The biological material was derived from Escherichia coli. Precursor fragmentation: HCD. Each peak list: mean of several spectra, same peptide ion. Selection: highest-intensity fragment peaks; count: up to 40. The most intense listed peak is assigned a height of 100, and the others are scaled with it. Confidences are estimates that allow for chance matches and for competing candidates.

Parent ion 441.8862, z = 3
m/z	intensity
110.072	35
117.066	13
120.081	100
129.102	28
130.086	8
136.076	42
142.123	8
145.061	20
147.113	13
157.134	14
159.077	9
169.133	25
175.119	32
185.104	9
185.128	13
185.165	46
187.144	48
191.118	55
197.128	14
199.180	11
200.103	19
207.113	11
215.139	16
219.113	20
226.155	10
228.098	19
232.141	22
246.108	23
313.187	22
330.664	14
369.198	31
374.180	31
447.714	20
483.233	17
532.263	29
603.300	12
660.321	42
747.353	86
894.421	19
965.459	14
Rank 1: SGTIAFSGAYHGR
Probability correct: 99%
PTMs: none
Theoretical neutral mass: 1322.6367 Da
Organism: Escherichia coli
Peak labels: imm(F) at 120.081; y7 at 747.353; internal AF-CO at 191.118; internal TI-CO at 187.144; y6 at 660.321; imm(Y) at 136.076; imm(H) at 110.072; y1 at 175.119; y7 2+ at 374.180; y3 at 369.198; y4 at 532.263; b3 at 246.108; y2 at 232.141; y8 2+ at 447.714; b2 at 145.061; internal AF at 219.113; b3-H2O at 228.098; y8 at 894.421; y9 2+ at 483.233; internal TI at 215.139; y9 at 965.459; internal IA-CO at 157.134; y6 2+ at 330.664; internal TI-H2O at 197.128; internal IA at 185.128; a2 at 117.066; y5 at 603.300; internal GT at 159.077; y3 2+ at 185.104